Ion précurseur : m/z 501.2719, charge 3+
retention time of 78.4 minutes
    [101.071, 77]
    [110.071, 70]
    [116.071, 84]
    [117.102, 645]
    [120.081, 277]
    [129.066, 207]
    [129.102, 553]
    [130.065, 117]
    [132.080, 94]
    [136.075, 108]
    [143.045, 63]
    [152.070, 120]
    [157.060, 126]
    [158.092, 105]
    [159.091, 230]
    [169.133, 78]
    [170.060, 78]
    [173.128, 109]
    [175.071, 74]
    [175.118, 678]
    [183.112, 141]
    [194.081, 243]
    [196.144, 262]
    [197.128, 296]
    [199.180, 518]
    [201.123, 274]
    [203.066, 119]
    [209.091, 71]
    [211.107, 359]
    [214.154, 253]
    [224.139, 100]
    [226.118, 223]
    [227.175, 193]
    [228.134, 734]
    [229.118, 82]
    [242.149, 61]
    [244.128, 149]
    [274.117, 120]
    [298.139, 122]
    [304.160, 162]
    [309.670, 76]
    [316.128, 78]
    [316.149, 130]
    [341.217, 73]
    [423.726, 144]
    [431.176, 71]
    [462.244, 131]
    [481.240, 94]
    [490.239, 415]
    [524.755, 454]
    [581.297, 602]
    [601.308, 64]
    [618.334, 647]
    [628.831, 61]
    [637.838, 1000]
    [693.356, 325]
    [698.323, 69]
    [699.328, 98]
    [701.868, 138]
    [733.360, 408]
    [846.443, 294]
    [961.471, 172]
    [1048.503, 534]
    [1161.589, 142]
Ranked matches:
#1 VQILSDLDKWER (prob. 0.99)
Theoretical neutral mass: 1500.7936 Da
Cleavages seen: 11 of 11
Neutral mass: 1500.794 Da
Annotation: 101.071: immonium Q; 158.092: y1-NH3; 159.091: immonium W; 173.128: LS-CO internal; 175.071: SD-CO internal; 175.118: y1; 183.112: LS-H2O internal; 199.180: IL-CO internal; 201.123: LS internal; 203.066: SD internal; 211.107: b2-NH3; 214.154: QI-CO internal; 227.175: IL internal; 228.134: b2; 229.118: DL internal; 242.149: QI internal; 244.128: DK internal; 298.139: LSD-H2O internal; 304.160: y2; 309.670: y4²⁺; 316.128: WE internal; 316.149: LSD internal; 341.217: b3; 423.726: y6²⁺; 431.176: SDLD internal; 481.240: y7²⁺; 490.239: y3; 524.755: y8²⁺; 581.297: y9²⁺; 601.308: y4-NH3; 618.334: y4; 628.831: y10-H2O²⁺; 637.838: y10²⁺; 693.356: y11-NH3²⁺; 701.868: y11²⁺; 733.360: y5; 846.443: y6; 961.471: y7; 1048.503: y8; 1161.589: y9

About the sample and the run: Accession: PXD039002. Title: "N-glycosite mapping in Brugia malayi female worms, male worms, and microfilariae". Organism(s): Brugia malayi. Sample details: material: microfilariae; time: microfilariae; treatment: PNGase F deglycosylation in 18O water; extract: total tryptic peptides (no enrichment). Proteolysis was carried out with trypsin. Setup: Q Exactive, HCD.